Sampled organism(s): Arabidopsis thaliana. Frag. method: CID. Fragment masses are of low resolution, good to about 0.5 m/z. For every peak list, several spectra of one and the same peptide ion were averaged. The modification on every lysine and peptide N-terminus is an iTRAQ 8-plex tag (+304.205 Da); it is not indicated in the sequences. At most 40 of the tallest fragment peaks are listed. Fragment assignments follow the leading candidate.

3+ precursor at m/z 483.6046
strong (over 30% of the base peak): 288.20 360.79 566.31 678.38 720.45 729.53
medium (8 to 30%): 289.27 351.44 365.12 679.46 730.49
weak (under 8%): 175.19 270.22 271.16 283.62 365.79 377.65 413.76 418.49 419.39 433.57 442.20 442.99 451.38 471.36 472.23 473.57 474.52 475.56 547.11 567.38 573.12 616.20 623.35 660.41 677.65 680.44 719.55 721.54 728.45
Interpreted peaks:
451.38  y_1
623.35  y_3
720.45  y_4
360.79  y_4(2+)
729.53  b_3
365.12  b_3(2+)
413.76  b_4(2+)
566.31  y_2 or b_2
721.54  y_4 13C
730.49  b_3 13C
Sequence: NFYPGDK (high)
Chemical formula: C53[13C]14H101N15[15N]2O18
Calculated monoisotopic mass: 1447.7921 Da
Explained intensity: 50%
Bonds covered: 3 of 6
Protein match: Proteasome subunit beta type-6 (PBA1, Q8LD27)
Organism: Arabidopsis thaliana
Stretches of unproven order: N1-Y3, G5-D6